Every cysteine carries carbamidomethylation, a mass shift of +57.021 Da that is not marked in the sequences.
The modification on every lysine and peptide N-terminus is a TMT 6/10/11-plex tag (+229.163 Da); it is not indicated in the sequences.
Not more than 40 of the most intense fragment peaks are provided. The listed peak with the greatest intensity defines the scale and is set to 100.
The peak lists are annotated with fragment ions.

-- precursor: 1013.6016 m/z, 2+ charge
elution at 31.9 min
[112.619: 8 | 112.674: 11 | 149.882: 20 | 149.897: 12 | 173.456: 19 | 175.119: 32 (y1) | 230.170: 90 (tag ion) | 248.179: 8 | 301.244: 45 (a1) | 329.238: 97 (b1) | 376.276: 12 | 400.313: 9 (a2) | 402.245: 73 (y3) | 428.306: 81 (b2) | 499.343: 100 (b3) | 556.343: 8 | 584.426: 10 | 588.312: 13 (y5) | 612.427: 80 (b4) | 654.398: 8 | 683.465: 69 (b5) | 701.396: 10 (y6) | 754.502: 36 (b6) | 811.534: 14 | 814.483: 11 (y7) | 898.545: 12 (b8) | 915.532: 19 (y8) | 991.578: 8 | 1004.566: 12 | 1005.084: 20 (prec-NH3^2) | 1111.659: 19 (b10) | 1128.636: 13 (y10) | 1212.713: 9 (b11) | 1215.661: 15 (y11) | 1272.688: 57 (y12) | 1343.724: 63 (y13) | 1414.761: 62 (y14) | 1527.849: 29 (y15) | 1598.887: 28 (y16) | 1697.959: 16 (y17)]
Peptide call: VVALAAGSNVTLLADQVR
Estimated confidence: 90%
Close rivals: none
Chemical formula: C86[13C]4H157N24[15N]O27 | Explained intensity: 88% | Bonds covered: 14 of 17 | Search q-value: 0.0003 | Observed mass: 2025.189 Da

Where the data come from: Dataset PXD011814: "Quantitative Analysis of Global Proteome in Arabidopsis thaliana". Source species: Arabidopsis thaliana. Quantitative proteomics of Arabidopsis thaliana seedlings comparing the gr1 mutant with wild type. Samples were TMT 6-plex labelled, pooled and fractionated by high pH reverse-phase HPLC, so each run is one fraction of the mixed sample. Liquid nitrogen grinding, urea lysis, TCA precipitation, trypsin digestion, TMT 6-plex labelling, high pH RP-HPLC into 18 fractions, nanoLC-MS/MS on Q Exactive with EASY-nLC 1000. The sample: material: seedling. The enzyme used for digestion was trypsin. Instrument: Q Exactive, HCD.